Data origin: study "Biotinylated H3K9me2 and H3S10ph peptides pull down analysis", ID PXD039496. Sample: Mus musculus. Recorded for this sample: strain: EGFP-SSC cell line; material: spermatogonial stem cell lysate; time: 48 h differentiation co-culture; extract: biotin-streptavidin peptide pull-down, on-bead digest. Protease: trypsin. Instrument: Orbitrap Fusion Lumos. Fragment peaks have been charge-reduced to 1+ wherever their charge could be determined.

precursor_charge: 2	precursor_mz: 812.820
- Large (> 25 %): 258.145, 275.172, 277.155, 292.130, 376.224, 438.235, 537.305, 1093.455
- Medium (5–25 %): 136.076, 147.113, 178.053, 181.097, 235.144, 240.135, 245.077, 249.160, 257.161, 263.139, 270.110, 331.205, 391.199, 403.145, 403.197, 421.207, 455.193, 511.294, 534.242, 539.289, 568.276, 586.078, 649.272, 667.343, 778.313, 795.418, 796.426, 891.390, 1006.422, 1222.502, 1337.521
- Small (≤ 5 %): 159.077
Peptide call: ASEDESDLEDEEEK
Conf.: 0.99
Modified residues: none
Formula: C63H97N15O35
Matched intensity: 23%
Bonds covered: 10 of 13
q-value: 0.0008
Neutral mass: 1623.625 Da
Annotated peaks:
y1: 147.113
b2: 159.077
y2-H2O: 258.145
b3-H2O: 270.110
b4: 403.145
y4: 534.242
y5: 649.272
y6: 778.313
y7: 891.390
y8: 1006.422
y9: 1093.455
y10: 1222.502
y11: 1337.521